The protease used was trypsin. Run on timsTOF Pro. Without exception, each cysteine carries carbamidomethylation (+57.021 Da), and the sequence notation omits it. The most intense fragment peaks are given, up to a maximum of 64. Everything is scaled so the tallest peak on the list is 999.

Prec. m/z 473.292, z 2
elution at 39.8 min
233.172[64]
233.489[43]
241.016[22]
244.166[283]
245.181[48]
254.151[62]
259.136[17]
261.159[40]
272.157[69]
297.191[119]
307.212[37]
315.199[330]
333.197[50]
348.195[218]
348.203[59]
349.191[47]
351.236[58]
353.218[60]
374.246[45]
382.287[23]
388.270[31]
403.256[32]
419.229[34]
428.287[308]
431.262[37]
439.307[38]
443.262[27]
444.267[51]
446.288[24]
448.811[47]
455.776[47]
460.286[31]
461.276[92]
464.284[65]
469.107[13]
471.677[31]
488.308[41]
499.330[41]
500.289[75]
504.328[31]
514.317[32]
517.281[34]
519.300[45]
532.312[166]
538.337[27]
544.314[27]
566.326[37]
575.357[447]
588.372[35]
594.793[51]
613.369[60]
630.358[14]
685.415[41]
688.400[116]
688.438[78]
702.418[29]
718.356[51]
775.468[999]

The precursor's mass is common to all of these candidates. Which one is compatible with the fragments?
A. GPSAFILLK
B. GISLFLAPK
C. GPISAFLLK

Best fit: B
Compare the matched b and y ions: 0 for A, 7 for B and 0 for C.

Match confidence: 99%
Identified fragments:
775.468  y7+
575.357  y5+
315.199  y3+
428.287  y4+
244.166  y2+
297.191  y3-H2O+
461.276  ISLF internal
688.438  y6+
500.289  b5-H2O+
464.284  precursor-H2O++
353.218  b4-H2O+
613.369  b6-H2O+
374.246  LFL internal
261.159  LF internal
702.418  b7+